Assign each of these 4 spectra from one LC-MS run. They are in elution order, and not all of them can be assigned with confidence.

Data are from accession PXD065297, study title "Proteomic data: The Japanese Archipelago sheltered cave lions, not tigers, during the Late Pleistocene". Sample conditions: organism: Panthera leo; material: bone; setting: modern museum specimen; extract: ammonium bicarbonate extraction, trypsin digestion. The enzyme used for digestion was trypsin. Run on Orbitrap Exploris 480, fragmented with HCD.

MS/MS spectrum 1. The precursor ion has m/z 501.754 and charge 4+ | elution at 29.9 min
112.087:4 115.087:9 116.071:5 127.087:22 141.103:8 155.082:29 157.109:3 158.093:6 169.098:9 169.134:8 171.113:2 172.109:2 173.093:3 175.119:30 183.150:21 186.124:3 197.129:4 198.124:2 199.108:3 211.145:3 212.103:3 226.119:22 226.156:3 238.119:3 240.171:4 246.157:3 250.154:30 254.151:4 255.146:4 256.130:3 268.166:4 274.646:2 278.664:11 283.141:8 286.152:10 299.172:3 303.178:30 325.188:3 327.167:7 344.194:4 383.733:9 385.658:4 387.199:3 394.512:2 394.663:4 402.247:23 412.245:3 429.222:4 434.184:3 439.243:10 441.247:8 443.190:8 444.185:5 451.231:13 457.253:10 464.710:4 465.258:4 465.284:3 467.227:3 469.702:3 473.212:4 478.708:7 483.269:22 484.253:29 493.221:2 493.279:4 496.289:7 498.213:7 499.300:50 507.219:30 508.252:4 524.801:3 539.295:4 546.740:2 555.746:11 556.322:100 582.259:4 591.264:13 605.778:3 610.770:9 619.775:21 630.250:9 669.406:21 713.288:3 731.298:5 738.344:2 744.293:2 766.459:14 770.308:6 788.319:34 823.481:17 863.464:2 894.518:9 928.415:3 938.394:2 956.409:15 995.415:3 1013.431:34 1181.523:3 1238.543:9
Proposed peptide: no reliable match

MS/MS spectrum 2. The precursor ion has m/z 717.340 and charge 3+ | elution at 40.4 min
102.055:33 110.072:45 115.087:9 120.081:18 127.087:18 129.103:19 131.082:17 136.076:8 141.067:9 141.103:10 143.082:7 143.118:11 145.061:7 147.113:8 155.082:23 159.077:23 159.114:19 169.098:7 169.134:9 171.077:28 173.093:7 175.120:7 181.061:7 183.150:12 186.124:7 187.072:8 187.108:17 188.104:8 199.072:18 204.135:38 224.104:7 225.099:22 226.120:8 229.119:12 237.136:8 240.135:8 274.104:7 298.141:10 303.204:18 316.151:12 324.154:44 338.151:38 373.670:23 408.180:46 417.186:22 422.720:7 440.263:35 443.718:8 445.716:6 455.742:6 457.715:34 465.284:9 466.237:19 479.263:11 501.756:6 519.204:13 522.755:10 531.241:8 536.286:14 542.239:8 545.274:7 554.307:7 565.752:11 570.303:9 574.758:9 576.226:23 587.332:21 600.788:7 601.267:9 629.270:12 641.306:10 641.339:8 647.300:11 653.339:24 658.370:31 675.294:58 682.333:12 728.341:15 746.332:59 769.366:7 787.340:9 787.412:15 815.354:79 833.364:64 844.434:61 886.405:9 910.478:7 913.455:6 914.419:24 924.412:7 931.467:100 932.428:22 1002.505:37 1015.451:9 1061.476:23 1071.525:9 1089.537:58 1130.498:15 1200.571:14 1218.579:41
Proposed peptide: HSFM[+15.9949]GVASVESASGEAFHVGK (prob. 0.99)
Monoisotopic mass: 2148.9899 Da; Cleavages seen: 18 of 20; Order taken from the database: H1-S2, F3-M4
Annotation:
- 931.47: y9
- 815.35: b8-H2O
- 833.36: b8
- 844.43: y8
- 746.33: b7
- 675.29: b6
- 1089.54: y11
- 408.18: b8-H2O^2+
- 110.07: imm H
- 1218.58: y12
- 204.14: y2
- 338.15: b6^2+
- 1002.51: y10
- 440.26: y4
- 457.72: b9-H2O^2+
- 102.06: imm E
- 658.37: y6
- 914.42: b9-H2O
- 1061.48: b10
- 159.08: AS internal
- 373.67: b7^2+
- 576.23: b5
- 417.19: b8^2+
- 932.43: b9
- 225.10: b2
- 587.33: y5
- 129.10: y1-H2O
- 466.24: y9^2+
- 303.20: y3
- 120.08: imm F
- 131.08: AS-CO internal
- 187.11: y2-NH3
- 787.41: y7
- 1130.50: b11-H2O
- 1200.57: y12-H2O
- 519.20: b4
- 229.12: VE internal
- 316.15: SVE internal
- 682.33: b7-CH4SO
- 565.75: b11-H2O^2+
- 647.30: a6
- 298.14: SVE-H2O internal
- 141.07: AS-H2O internal
- 1071.53: y11-H2O
- 574.76: b11^2+
- 570.30: y5-NH3
- 601.27: b12-H2O^2+
- 147.11: y1
- 187.07: GE internal
- 237.14: HV internal
- 641.34: y6-NH3
- 531.24: b10^2+
- 422.72: y8^2+
- 769.37: b8-CH4SO
- 145.06: SG internal
- 600.79: y12-H2O^2+
- 545.27: y11^2+
- 924.41: b18^2+
- 186.12: y2-H2O
- 274.10: SGE internal
- 913.46: y9-H2O
- 501.76: y10^2+

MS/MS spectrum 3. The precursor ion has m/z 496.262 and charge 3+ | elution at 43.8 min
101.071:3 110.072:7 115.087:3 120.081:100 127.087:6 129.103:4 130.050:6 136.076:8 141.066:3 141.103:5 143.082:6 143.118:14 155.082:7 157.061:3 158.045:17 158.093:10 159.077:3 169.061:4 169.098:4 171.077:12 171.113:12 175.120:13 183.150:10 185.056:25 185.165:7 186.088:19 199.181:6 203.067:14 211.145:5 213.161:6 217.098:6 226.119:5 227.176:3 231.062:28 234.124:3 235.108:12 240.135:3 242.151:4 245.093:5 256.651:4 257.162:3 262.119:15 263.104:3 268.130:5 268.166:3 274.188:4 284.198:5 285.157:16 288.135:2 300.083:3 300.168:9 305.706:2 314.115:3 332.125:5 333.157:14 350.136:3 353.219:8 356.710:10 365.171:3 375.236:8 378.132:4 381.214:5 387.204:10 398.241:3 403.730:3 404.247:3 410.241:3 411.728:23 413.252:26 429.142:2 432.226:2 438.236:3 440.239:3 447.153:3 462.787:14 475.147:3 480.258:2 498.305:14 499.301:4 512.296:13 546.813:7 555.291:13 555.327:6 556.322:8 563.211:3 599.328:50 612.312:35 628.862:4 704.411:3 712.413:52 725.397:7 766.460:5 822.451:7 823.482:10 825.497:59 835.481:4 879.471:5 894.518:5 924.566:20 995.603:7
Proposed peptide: DDFNAVLLSHTVR (prob. 0.99)
Monoisotopic mass: 1485.7576 Da; Cleavages seen: 11 of 12; Order taken from the database: none
Annotation:
- 120.08: imm F
- 825.50: y7
- 712.41: y6
- 599.33: y5
- 231.06: b2
- 413.25: y7^2+
- 924.57: y8
- 186.09: NA internal
- 285.16: NAV internal
- 262.12: FN internal
- 143.12: AV-CO internal
- 462.79: y8^2+
- 333.16: FNA internal
- 203.07: a2
- 498.31: y9^2+
- 512.30: y4
- 175.12: y1
- 235.11: DF-CO internal
- 171.11: AV internal
- 158.09: y1-NH3
- 356.71: y6^2+
- 300.17: y5^2+
- 375.24: y3
- 110.07: imm H
- 185.17: VL-CO internal
- 995.60: y9
- 546.81: y10-NH3^2+
- 555.33: y10^2+
- 199.18: LL-CO internal
- 213.16: VL internal
- 284.20: AVL internal
- 256.65: y4^2+
- 274.19: y2
- 628.86: y11^2+
- 378.13: b3
- 563.21: b5
- 398.24: NAVL internal
- 404.25: y7-H2O^2+
- 227.18: LL internal
- 234.12: FN-CO internal
- 475.15: b4-NH3
- 350.14: a3
- 257.16: y2-NH3
- 263.10: DF internal
- 432.23: FNAV internal

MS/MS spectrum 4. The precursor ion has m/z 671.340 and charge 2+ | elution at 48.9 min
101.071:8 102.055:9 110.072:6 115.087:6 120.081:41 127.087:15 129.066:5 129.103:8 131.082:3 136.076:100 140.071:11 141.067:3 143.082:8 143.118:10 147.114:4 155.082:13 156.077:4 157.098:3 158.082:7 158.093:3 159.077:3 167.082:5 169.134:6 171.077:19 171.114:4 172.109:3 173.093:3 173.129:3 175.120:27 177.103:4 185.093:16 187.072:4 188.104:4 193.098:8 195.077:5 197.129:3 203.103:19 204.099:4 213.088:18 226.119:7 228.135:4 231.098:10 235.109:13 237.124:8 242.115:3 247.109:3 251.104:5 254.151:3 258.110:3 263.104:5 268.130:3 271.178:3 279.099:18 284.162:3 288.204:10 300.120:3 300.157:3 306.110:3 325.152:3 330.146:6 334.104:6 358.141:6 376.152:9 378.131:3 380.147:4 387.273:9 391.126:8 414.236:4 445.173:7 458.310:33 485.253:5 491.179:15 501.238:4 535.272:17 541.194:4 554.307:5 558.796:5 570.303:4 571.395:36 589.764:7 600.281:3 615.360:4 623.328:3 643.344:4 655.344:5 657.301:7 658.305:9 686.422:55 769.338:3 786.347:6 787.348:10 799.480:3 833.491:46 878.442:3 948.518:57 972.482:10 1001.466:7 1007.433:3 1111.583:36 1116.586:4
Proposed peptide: ETYDFDIAVIR (prob. 0.99)
Monoisotopic mass: 1340.6612 Da; Cleavages seen: 9 of 10; Order taken from the database: E1-T2
Annotation:
- 136.08: imm Y
- 948.52: y8
- 686.42: y6
- 833.49: y7
- 120.08: imm F
- 571.40: y5
- 1111.58: y9
- 458.31: y4
- 175.12: y1
- 203.10: a2
- 279.10: YD internal
- 213.09: b2-H2O
- 491.18: b4-H2O
- 235.11: DF-CO internal
- 288.20: y2
- 143.12: AV-CO internal
- 231.10: b2
- 376.15: b3-H2O
- 102.06: a1
- 387.27: y3
- 251.10: YD-CO internal
- 263.10: DF internal
- 380.15: TYD internal
- 171.11: AV internal
- 541.19: YDFD internal
- 158.09: y1-NH3
- 378.13: DFD internal
- 300.16: DIA internal
- 271.18: y2-NH3